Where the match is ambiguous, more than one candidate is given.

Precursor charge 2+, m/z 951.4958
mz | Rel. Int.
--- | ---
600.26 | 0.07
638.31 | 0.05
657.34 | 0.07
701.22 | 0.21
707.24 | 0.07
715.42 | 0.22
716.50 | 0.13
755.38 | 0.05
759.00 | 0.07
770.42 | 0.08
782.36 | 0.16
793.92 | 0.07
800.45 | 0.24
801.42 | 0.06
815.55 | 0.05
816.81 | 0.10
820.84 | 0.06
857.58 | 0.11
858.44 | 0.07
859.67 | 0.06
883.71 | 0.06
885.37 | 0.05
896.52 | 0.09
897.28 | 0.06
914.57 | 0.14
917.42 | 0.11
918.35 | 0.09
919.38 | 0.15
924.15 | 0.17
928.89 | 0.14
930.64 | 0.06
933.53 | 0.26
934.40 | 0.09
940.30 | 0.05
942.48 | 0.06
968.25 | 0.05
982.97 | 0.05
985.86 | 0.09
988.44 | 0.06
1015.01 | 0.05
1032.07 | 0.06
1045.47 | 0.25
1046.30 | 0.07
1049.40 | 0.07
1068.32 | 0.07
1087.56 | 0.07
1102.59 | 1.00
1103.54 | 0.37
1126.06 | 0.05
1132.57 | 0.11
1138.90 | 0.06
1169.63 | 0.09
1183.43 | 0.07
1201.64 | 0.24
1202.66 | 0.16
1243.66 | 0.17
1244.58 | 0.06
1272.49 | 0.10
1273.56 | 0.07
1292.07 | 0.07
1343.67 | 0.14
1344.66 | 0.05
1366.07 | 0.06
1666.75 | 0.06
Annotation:
mz,ion
600.26,y6-H2O
701.22,b8
715.42,y7
716.50,y7 iso1
782.36,b9-H2O
793.92,y18++
800.45,b9
801.42,b9 iso1
857.58,b10
858.44,b10 iso1
896.52,b11-H2O
914.57,b11
917.42,y9
942.48,precursor-H2O++
988.44,y10
1045.47,y11
1046.30,y11 iso1
1102.59,y12
1103.54,y12 iso1
1169.63,b14-H2O
1201.64,y13
1202.66,y13 iso1
1272.49,y14
1273.56,y14 iso1
1343.67,y15
1344.66,y15 iso1
1666.75,b19-H2O
Candidates: {"VTDSGVAAVGGATTPDATIAK": "99%"}
Modifications: none
Chemical formula: C80H136N22O31
Mass error: +1.5 ppm
Cleavages seen: 9 of 20
Protein: CBS domain-containing protein (KP509_25G070800, A0A8T2RRG6)
Residues: 121-141
Observed mass: 1900.977 Da

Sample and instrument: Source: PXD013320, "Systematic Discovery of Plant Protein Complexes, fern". Biological source: Ceratopteris richardii. Sample conditions: run type: fraction series; material: frond extract; extract: native extract, size exclusion chromatography. The enzyme used for digestion was trypsin. Instrument = Orbitrap Fusion. Fragment masses are of low resolution, good to about 0.5 m/z.